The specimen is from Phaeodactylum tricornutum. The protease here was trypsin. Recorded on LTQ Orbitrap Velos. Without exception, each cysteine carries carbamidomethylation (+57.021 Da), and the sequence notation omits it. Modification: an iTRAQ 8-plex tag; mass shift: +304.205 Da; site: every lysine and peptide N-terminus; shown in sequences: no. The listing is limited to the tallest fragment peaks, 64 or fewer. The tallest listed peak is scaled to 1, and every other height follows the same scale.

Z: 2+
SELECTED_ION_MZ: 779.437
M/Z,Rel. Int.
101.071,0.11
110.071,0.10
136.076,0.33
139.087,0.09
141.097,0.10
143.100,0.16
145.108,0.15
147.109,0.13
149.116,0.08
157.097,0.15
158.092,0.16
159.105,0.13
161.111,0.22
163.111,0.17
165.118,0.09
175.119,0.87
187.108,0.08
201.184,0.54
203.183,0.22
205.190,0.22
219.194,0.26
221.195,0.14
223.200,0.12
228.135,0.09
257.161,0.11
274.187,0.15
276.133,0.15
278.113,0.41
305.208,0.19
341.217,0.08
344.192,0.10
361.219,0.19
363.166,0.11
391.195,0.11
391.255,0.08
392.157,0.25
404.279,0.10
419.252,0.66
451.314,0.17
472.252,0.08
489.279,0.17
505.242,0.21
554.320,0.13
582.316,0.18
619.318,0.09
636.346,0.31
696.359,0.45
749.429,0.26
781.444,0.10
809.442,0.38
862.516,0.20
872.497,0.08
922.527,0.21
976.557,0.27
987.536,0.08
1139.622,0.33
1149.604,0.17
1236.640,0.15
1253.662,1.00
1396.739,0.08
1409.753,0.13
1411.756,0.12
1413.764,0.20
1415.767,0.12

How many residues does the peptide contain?
Residues: 10.

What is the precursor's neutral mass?
1556.859 Da, where the mass equals 2 times (m/z − 1.00728).

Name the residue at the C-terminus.
R (arginine).

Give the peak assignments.
175.119 is y1, 419.252 is b1, 696.359 is b3, 278.113 is internal YN, 809.442 is b4, 1139.622 is y9, 136.076 is Imm-Y, 636.346 is y5, 976.557 is y8, 749.429 is y6, 922.527 is b5, 862.516 is y7, 361.219 is y3, 582.316 is b2, 489.279 is y4, 158.092 is y1-NH3, 276.133 is internal FQ, 274.187 is y2, 554.320 is a2, 391.195 is internal YNL, 101.071 is Imm-Q, 363.166 is internal FQS, 257.161 is y2-NH3, 344.192 is y3-NH3, 619.318 is y5-NH3, 228.135 is internal NL, 391.255 is a1, 187.108 is internal SV, 341.217 is internal NLL, 472.252 is y4-NH3

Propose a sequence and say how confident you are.
NYNLLFQSVR
Estimated confidence: very high